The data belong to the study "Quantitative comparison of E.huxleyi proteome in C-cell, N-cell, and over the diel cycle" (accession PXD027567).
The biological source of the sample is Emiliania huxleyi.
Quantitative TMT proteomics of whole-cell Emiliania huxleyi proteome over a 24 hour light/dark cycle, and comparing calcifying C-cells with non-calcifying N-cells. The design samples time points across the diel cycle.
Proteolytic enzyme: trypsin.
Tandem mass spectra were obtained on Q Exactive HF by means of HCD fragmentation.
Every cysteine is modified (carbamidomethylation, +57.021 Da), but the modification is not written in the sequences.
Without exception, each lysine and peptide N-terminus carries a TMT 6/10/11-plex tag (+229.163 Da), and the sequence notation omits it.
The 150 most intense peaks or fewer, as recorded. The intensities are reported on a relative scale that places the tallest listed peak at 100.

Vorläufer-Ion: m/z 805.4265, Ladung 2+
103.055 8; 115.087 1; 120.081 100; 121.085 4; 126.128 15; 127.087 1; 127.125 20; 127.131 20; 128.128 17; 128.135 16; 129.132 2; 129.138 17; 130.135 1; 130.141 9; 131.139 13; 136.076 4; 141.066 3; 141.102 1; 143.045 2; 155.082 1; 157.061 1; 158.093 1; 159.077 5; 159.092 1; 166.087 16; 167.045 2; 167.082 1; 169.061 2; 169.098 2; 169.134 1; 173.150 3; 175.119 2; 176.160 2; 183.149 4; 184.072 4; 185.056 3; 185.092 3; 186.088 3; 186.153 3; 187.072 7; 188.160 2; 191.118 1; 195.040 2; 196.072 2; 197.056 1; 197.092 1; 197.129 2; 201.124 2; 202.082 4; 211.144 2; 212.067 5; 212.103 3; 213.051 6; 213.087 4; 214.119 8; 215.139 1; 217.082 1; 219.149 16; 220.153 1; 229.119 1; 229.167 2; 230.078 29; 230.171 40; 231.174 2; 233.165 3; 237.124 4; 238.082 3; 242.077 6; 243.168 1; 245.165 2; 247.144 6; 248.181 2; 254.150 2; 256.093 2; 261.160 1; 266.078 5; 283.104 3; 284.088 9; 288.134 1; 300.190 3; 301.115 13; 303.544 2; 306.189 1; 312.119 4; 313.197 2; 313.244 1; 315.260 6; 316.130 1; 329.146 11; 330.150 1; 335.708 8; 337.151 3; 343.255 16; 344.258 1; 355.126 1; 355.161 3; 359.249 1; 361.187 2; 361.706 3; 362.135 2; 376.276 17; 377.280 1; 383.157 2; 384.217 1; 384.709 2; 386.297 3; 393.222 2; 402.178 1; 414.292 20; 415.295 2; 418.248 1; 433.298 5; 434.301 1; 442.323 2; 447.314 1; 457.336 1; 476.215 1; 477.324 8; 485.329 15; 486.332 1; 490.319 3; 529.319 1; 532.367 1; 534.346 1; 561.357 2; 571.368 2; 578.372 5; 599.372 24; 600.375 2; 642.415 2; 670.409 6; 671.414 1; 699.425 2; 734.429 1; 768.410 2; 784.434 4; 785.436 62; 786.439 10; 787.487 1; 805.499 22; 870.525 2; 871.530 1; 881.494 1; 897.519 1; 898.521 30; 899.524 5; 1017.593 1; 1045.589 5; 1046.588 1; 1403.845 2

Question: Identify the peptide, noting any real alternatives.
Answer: LAANADLFVNDAF [high]

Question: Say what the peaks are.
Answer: imm. F = 120.081 | imm. F isotope = 121.085 | reporter ion = 126.128 | reporter ion = 127.125 | reporter ion = 127.131 | reporter ion = 128.128 | reporter ion = 128.135 | reporter ion = 129.132 | reporter ion = 129.138 | reporter ion = 130.135 | reporter ion = 130.141 | reporter ion = 131.139 | AN-28 internal = 158.093 | AD-28 internal = 159.077 | y1 = 166.087 | AN internal = 186.088 | AD internal = 187.072 | DL-28 internal = 201.124 | ND-28 internal = 202.082 | VN internal = 214.119 | FV-28 internal = 219.149 | FV-28 internal isotope = 220.153 | DL internal = 229.119 | ND internal = 230.078 | cleaved tag = 230.171 | cleaved tag isotope = 231.174 | LF-28 internal = 233.165 | y2 = 237.124 | FV internal = 247.144 | LF internal = 261.160 | NAD internal = 301.115 | a1 = 315.260 | VND internal = 329.146 | VND internal isotope = 330.150 | b1 = 343.255 | b1 isotope = 344.258 | FVN internal = 361.187 | a2 = 386.297 | b2 = 414.292 | b2 isotope = 415.295 | a3 = 457.336 | FVND internal = 476.215 | b3 = 485.329 | b3 isotope = 486.332 | b4 = 599.372 | b4 isotope = 600.375 | a5 = 642.415 | b5 = 670.409 | b5 isotope = 671.414 | b6-17 = 768.410 | b6 = 785.436 | b6 isotope = 786.439 | a7 = 870.525 | a7 isotope = 871.530 | b7-17 = 881.494 | b7 = 898.521 | b7 isotope = 899.524 | a8 = 1017.593 | b8 = 1045.589 | b8 isotope = 1046.588

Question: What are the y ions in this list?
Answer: y1 and y2.

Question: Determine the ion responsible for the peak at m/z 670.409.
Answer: The peak at m/z 670.409 is b5: the first 5 residues (LAANA), charge 1+.

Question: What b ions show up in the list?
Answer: b1, b2, b3, b4, b5, b6, b7 and b8.